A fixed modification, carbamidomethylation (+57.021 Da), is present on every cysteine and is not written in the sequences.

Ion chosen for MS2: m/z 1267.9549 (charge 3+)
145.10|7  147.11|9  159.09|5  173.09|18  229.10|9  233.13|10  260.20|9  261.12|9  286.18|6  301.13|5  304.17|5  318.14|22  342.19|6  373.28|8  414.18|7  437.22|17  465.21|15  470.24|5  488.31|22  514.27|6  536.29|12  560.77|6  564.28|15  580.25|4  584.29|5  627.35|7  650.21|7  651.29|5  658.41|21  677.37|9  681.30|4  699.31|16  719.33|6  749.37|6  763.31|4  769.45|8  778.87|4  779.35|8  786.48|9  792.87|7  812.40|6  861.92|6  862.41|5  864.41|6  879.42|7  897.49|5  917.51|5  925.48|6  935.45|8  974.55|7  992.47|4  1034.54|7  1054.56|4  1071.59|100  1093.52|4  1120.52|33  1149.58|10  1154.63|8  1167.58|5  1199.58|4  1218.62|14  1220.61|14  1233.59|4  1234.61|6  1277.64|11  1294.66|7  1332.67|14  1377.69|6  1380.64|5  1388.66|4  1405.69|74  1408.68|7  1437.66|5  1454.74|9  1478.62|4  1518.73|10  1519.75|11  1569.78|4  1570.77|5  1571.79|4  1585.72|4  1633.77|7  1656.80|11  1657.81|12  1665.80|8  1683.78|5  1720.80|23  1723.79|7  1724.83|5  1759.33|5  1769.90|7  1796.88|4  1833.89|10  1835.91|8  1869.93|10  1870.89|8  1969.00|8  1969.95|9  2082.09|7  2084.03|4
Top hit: TALPMIQAAHDAGQPYGFVISDWNM(+15.99)PGMQGIDLLK - very high
PTMs: oxidation on M25; Chemical formula: C170H261N43O50S3; Theoretical neutral mass: 3800.8365 Da; Mass error: +1.7 ppm; Cleavages seen: 28 of 34; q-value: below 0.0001; Protein match: Response regulator (B9G79_09925, A0A1Z3N8R7); Residues: 41-75; Protein's organism: Bdellovibrio bacteriovorus; Precursor neutral mass: 3800.843 Da; Order taken from the database: T1-A2, P4-M5, Q7-A9, P15-Y16, G30-I31
Assigned peaks: 1071.59 y10; 1405.69 b14; 1720.80 y15; 318.14 PYG internal; 488.31 y4; 658.41 y6; 173.09 b2; 465.21 PYGF internal; 564.28 PYGFV internal; 1220.61 b12; 1332.67 y12; 1218.62 y11; 1657.81 y15-64+i; 536.29 y10^2; 1656.80 y15-64; 1519.75 y13+i; 1277.64 b13; 1833.89 y16; 233.13 PY-28 internal; 1518.73 y13; 1869.93 b18; 1149.58 b11; 260.20 y2; 677.37 PYGFVI internal; 229.10 PM internal; 786.48 y7; 261.12 PY internal; 147.11 y1; 769.45 y7-17; 373.28 y3; 935.45 b18^2; 1154.63 y11-64; 1665.80 b16; 414.18 PGMQ internal; 145.10 a2; 1633.77 y14; 974.55 y9; 1034.54 b10; 627.35 b6; 342.19 LPM internal; 514.27 b5; 1377.69 a14; 286.18 b3; 861.92 b17^2; 897.49 b9; 304.17 GFV internal; 917.51 y8; 159.09 imm W; 584.29 PGMQGI internal; 470.24 PMIQ internal; 301.13 WN internal; 1388.66 b14-17; 1054.56 y10-17; 1569.78 y14-64

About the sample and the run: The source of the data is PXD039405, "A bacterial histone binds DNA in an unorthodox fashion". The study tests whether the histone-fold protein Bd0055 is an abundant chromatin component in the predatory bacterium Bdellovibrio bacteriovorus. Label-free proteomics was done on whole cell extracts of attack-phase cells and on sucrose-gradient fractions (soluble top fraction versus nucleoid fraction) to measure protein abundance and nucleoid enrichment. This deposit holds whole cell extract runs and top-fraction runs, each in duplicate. The peptides result from digestion with trypsin. Peptide fragmentation: HCD.